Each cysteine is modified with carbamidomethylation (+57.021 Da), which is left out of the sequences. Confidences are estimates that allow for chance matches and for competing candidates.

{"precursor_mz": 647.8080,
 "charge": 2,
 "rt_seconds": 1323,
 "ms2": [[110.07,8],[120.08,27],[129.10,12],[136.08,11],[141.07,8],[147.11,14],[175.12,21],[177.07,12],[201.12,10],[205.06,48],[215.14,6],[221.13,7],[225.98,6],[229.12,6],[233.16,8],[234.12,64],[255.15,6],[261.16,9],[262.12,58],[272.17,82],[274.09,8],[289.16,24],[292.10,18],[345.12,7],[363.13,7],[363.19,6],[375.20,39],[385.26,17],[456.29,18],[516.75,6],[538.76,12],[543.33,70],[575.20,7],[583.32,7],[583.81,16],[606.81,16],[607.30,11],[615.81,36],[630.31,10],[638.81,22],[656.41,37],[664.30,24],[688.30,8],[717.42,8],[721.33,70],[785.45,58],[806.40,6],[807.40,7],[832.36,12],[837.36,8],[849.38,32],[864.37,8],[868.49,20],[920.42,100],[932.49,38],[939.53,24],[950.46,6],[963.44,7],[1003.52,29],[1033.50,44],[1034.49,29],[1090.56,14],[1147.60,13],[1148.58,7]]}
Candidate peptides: {"M[Oxidation]GSAM[Oxidation]ELSAIPR": "almost certain, 99%"}
Mods: oxidation on M1 and oxidation on M5; Elemental formula: C52H91N15O19S2; Calculated mass: 1293.6057 Da; Precursor mass error: -3.3 ppm; Intensity explained: 44%; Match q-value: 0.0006
Fragment annotation:
  175.12 y(1)
  272.17 y(2)
  385.26 y(3)
  456.29 y(4)
  543.33 y(5)
  656.41 y(6)
  785.45 y(7)
  932.49 y(8)
  1003.52 y(9)
  1090.56 y(10)
  205.06 b(2)
  292.10 b(3)
  363.13 b(4)
  255.15 y(2)-17
  868.49 y(8)-64
  939.53 y(9)-64
  141.07 b(2)-64
  274.09 b(3)-18
  345.12 b(4)-18
  688.30 b(7)-64
  177.07 a(2)
  615.81 precursor-64^2
  638.81 precursor-18^2

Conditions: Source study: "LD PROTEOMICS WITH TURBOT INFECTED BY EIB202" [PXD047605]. Source organism: Scophthalmus maximus. Conditions of this sample: material: liver lipid droplets; time: 48 hours post-injection; treatment: PBS injection (control). Digestion enzyme: trypsin. Mass spectrometer Q Exactive HF, fragmentation HCD.